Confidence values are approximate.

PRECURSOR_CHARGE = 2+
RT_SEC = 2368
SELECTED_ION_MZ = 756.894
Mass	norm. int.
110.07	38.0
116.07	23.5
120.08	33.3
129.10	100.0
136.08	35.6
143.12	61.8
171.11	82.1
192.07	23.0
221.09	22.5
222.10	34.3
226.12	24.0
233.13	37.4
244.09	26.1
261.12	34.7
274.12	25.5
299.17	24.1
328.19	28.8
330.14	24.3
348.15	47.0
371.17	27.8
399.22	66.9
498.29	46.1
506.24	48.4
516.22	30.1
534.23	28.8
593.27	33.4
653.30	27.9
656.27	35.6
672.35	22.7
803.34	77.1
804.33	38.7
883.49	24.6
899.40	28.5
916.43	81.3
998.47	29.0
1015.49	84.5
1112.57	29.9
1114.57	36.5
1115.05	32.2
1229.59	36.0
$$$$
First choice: AVLDVVIFHRDDN
ID confidence: firm, 99%
Mods: none
Chemical formula: C67H105N19O21
Theoretical neutral mass: 1511.7732 Da
Explained intensity: 46%
Bond coverage: 6 of 12
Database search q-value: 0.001
From protein: Allergen Cr-PI (LOC103514781, A0A1S4EI64)
Residues: 1001-1013
Precursor neutral mass: 1511.773 Da
Residues whose order the peaks leave open: A1-V2, F8-N13
Peak identities: 803.34 y6, 916.43 y7, 1015.49 y8, 1114.57 y9, 1229.59 y10, 171.11 b2, 399.22 b4, 498.29 b5, 899.40 y7-NH3, 998.47 y8-NH3, 143.12 a2, 328.19 internal-VLD, 110.07 imm. H, 120.08 imm. F

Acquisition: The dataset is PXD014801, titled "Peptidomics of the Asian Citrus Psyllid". Material from Diaphorina citri was analysed. Digestion protocol: none (no protease). Recorded on Orbitrap Fusion Lumos.